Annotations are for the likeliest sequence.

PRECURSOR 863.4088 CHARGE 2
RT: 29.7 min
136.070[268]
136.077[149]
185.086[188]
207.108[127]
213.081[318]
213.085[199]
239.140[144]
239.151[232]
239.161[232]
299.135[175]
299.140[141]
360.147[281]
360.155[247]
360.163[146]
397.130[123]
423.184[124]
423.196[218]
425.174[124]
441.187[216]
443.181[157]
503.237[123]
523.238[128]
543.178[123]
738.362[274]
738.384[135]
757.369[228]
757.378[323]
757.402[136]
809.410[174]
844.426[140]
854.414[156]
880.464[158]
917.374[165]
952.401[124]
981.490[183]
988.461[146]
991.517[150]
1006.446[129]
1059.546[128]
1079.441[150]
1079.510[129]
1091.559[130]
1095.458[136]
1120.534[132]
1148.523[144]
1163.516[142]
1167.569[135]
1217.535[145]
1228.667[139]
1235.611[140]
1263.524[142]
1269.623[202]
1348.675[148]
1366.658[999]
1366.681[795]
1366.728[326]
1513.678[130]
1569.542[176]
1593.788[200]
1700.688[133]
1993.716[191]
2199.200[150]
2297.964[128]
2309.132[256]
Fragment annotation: y(4) 523.24 | y(6) +KS 738.36 | y(7) +A 809.41 | y(8) +A 880.46 | y(9) +T 981.49 | y(12) +NSS 1269.62 | y(13) +P 1366.66 | y(14) +F 1513.68 | y(14)^2 757.37 | b(2) +DP 213.09 | b(3) +F 360.16 | b(9) 917.37 | b(10) +A 988.46 | y(13)-H2O 1348.68 | y(15)-NH3 1593.79 | a(2) 185.09 | prec-H2O^2 854.41 | PNS internal 299.14
Candidate sequences:
1) DPFPNSSTAAKSFEDL (99%)
Theoretical neutral mass: 1724.7893 Da
Error: +7.9 ppm
Bonds covered: 8 of 15
Protein: Disintegrin and metalloproteinase domain-containing protein 17 (ADAM17, P78536)
Residues: 780-795
Species: Homo sapiens
Order taken from the database: D1-P2, N5-S7, K11-S12, F13-L16

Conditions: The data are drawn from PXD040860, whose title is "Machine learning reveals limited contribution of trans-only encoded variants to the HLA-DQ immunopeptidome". The sample was obtained from Homo sapiens. Recorded for this sample: run type: fraction series; strain: IHW09075; material: HLA-homozygous B lymphoblastoid cells; medium: RPMI with 15% fetal bovine serum and sodium pyruvate; extract: HLA-DQ-bound peptides (SPVL3 antibody affinity eluate); fraction: RP-HPLC fraction 23. Was there a digestion step? No, the peptides were measured without protease treatment. Note that the instrument was TripleTOF 5600.